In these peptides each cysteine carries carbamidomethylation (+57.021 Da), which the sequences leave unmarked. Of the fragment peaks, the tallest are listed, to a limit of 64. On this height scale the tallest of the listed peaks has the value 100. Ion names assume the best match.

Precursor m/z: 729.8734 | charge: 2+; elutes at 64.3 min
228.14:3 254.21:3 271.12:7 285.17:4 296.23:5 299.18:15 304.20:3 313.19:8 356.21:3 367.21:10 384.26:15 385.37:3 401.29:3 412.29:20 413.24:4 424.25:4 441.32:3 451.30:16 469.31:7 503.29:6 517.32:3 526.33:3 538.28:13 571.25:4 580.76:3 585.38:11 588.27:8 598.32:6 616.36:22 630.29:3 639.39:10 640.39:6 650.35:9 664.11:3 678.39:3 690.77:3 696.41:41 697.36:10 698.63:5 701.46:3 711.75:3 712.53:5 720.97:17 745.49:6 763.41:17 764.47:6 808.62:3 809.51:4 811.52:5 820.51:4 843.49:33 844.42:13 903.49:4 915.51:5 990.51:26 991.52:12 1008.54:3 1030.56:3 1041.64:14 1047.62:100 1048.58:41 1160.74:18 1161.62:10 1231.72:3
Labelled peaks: b3 = 228.14; b4 = 299.18; y2 = 304.20; a5 = 384.26; b5 = 412.29; b5 M+1 = 413.24; a6 = 441.32; y3 or b6-H2O = 451.30; b6 = 469.31; y4 = 538.28; b7-H2O = 598.32; b7 = 616.36; y5 = 639.39; y6-H2O = 678.39; y6 = 696.41; y6 M+1 = 697.36; prec-H2O^2 = 720.97; b8-H2O = 745.49; b8 = 763.41; b8 M+1 = 764.47; b9 = 820.51; y7 = 843.49; y7 M+1 = 844.42; b10-H2O = 903.49; y8 = 990.51; y8 M+1 = 991.52; b11 = 1008.54; y9-NH3 = 1030.56; y9 = 1047.62; y9 M+1 = 1048.58; y10 = 1160.74; y10 M+1 = 1161.62; y11 = 1231.72
Peptide candidates:
1. VGAAIGFFGTSFER (99%)
Modifications: none; Chemical formula: C68H99N17O19; Calculated monoisotopic mass: 1457.7303 Da; Bonds covered: 10 of 13; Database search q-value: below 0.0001; Protein's organism: Cutibacterium granulosum; Residues the ladder does not order: V1-A3, E13-R14

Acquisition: Source organism: Cutibacterium granulosum DSM 20700. Enzyme used for proteolysis: trypsin. Fragmentation was carried out by CID, with Orbitrap Fusion Lumos as the instrument. Fragment tolerance: 0.5 m/z.